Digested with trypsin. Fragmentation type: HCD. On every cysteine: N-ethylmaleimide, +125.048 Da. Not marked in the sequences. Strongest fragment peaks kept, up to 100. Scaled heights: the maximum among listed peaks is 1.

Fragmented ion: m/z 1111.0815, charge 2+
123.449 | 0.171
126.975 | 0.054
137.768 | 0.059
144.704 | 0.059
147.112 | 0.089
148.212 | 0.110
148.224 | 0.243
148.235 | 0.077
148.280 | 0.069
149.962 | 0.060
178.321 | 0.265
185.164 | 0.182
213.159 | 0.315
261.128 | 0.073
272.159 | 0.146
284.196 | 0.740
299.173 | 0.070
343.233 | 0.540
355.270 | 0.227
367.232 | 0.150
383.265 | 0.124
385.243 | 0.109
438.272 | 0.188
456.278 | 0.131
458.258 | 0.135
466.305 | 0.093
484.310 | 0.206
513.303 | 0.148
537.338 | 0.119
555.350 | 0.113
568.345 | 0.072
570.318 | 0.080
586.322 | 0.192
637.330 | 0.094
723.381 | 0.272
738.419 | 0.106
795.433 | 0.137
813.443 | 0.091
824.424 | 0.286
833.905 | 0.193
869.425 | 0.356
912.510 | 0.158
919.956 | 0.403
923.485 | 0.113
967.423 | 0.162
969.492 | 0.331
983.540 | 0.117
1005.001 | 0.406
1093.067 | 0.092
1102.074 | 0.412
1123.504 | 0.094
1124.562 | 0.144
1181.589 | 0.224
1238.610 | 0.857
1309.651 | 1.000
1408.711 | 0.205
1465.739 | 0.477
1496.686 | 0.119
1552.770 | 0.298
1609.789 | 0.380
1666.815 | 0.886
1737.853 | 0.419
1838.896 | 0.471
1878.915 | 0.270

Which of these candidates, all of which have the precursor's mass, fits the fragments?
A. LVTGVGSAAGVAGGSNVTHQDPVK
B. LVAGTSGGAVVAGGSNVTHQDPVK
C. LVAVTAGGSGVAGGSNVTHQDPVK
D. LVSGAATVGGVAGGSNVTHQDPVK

Candidate C: LVAVTAGGSGVAGGSNVTHQDPVK.

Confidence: 99%
Fragment ions: 147.112: y1+ | 343.233: y3+ | 458.258: y4+ | 586.322: y5+ | 723.381: y6+ | 824.424: y7+ | 923.485: y8+ | 1124.562: y10+ | 1181.589: y11+ | 1238.610: y12+ | 1309.651: y13+ | 1408.711: y14+ | 1465.739: y15+ | 1552.770: y16+ | 1609.789: y17+ | 1666.815: y18+ | 833.905: y18++ | 1737.853: y19+ | 869.425: y19++ | 1838.896: y20+ | 919.956: y20++ | 969.492: y21++ | 1005.001: y22++ | 213.159: b2+ | 284.196: b3+ | 383.265: b4+ | 484.310: b5+ | 555.350: b6+ | 813.443: b10+ | 912.510: b11+ | 983.540: b12+ | 1878.915: b21+ | 466.305: b5-H2O+ | 537.338: b6-H2O+ | 738.419: b9-H2O+ | 795.433: b10-H2O+ | 185.164: a2+ | 355.270: a4+ | 1102.074: parent-H2O++ | 272.159: AVT internal